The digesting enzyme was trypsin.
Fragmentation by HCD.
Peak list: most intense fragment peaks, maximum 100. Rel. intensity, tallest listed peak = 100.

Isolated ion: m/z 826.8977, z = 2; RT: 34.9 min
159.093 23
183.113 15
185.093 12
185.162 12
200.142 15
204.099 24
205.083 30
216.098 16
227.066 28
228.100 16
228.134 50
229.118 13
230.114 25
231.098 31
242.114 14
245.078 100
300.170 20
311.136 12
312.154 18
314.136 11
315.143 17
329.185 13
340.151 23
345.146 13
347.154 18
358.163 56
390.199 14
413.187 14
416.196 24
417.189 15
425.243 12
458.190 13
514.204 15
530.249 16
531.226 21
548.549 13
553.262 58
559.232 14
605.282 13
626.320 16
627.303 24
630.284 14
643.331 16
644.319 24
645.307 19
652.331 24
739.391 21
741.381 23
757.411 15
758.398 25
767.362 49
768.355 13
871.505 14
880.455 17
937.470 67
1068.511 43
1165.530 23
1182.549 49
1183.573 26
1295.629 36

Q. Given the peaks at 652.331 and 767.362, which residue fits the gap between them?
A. The gap amounts to 115.031; the matching residue is aspartate (D) at residue mass 115.027.

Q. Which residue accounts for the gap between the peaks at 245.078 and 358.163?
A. The gap amounts to 113.085; the matching residue is leucine or isoleucine (L/I) at residue mass 113.084.

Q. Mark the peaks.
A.
245.078 b2
937.470 y8
553.262 y4
358.163 b3
228.134 internal LN
1182.549 y10
767.362 y6
1068.511 y9
1295.629 y11
227.066 b2-H2O
416.196 internal LNMG
652.331 y5
340.151 b3-H2O
1165.530 y10-NH3
880.455 y7
390.199 y3
229.118 internal DI

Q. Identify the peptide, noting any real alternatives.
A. EDILNMGIDVYNEK (prob. 0.99)

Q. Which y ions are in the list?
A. y3, y4, y5, y6, y7, y8, y9, y10 and y11.

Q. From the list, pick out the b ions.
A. b2 and b3.

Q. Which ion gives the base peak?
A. m/z 245.078 is due to b2, that is, the first 2 residues (ED), charge 1+.